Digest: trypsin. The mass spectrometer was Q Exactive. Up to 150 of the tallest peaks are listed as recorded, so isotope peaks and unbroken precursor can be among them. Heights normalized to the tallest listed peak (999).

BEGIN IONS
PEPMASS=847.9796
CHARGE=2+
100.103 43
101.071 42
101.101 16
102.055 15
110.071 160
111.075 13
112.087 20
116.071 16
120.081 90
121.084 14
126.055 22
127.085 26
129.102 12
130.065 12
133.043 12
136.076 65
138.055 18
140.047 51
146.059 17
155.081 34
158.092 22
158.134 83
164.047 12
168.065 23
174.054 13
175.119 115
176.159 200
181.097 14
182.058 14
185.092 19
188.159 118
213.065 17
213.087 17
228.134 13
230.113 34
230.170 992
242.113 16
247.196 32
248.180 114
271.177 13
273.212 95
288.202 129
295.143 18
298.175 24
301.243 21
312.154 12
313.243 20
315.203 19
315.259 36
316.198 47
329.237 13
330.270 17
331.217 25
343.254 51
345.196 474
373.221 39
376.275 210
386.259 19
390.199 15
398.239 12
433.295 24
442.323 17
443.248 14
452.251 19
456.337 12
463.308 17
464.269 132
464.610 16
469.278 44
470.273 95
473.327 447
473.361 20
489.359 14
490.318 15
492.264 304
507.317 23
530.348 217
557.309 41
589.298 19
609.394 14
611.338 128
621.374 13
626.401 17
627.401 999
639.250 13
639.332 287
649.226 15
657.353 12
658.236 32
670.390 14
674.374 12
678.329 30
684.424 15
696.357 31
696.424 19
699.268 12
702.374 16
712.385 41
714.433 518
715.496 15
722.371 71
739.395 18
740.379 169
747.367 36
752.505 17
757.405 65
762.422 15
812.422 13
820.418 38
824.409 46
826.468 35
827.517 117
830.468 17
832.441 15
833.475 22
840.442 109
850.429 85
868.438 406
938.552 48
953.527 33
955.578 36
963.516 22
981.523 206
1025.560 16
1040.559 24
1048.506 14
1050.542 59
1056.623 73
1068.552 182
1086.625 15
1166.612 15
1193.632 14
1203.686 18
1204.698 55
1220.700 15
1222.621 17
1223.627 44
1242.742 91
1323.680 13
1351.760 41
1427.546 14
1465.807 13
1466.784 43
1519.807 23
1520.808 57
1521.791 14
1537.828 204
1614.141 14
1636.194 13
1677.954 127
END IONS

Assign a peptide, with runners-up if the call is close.
(tmt)-DFFTQISPGPK(tmt)
Probability: 99%
Also possible: n/a

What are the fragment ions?
376.275 y1, 473.327 y2, 530.348 y3, 627.401 y4, 714.433 y5, 827.517 y6, 955.578 y7, 1056.623 y8, 1203.686 y9, 345.196 b1, 492.264 b2, 639.332 b3, 740.379 b4, 868.438 b5, 981.523 b6, 1068.552 b7, 1222.621 b9, 609.394 y4-H2O, 696.424 y5-H2O, 938.552 y7-NH3, 722.371 b4-H2O, 850.429 b5-H2O, 963.516 b6-H2O, 1050.542 b7-H2O, 464.269 a2, 611.338 a3, 712.385 a4, 840.442 a5, 953.527 a6, 1040.559 a7, 127.085 internal PG-CO, 155.081 internal PG, 185.092 internal SP, 230.113 internal TQ, 242.113 internal SPG, 295.143 internal FF, 298.175 internal ISP, 101.071 Q immonium, 120.081 F immonium, 230.170 tag ion, 121.084 F immonium isotope

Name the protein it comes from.
Outer dense fiber protein 3 (NEMVEDRAFT_v1g245981, A7SL54), residues 55 to 65.

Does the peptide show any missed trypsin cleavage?
None.